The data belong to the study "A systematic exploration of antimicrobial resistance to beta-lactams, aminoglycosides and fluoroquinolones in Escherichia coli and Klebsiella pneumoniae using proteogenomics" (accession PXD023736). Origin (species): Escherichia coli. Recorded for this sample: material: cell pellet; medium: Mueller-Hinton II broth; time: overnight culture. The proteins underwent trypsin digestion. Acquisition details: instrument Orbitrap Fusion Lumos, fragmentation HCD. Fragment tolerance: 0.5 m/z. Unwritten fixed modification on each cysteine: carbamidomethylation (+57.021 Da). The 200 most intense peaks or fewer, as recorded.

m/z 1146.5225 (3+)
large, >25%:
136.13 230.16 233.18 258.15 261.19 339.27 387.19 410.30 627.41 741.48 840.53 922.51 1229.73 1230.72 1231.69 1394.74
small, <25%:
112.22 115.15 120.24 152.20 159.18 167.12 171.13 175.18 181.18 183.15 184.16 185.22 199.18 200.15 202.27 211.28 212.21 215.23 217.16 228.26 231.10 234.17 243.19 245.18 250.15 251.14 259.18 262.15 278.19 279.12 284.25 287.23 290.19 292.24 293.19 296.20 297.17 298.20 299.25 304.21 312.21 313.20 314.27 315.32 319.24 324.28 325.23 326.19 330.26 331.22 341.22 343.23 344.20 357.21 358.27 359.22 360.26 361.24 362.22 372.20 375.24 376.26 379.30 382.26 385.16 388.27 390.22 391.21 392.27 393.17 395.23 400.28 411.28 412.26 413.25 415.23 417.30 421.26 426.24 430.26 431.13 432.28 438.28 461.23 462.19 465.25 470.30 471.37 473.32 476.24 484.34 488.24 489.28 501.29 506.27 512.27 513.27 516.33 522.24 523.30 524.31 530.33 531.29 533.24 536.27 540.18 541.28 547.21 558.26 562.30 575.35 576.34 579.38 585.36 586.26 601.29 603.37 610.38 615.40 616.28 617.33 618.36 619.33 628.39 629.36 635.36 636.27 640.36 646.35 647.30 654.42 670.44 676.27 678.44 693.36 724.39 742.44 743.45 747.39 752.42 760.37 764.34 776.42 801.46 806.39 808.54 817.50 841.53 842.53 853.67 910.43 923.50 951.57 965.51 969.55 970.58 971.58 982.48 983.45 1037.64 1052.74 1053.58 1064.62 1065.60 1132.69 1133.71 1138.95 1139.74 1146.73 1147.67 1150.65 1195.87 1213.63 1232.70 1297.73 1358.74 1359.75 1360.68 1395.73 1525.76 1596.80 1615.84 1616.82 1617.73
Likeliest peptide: NDLSYAGNFLNMM(ox)FSTPCEPYEVNPILER
ID confidence: 0.55
Alternatives: NDLSYAGNFLNM(ox)MFSTPCEPYEVNPILER (0.45)
Species: Escherichia coli
Precursor neutral mass: 3436.546 Da
Explained peaks under the best match:
120.24  F immonium
136.13  Y immonium
175.18  y1
230.16  b2
287.23  y2-NH3
304.21  y2
325.23  b3-H2O
343.23  b3
400.28  y3-NH3
412.26  b4-H2O
417.30  y3
430.26  b4
530.33  y4
575.35  b5-H2O
610.38  y5-NH3
615.40  y10^2
627.41  y5
628.39  y5 13C
646.35  b6-H2O
647.30  b6-NH3
741.48  y6
742.44  y6 13C
808.54  y13^2
840.53  y7
841.53  y7 13C
969.55  y8
970.58  y8 13C
982.48  b9
983.45  b9 13C
1132.69  y9
1133.71  y9 13C
1229.73  y10
1230.72  y10 13C
1358.74  y11
1359.75  y11 13C
1615.84  y13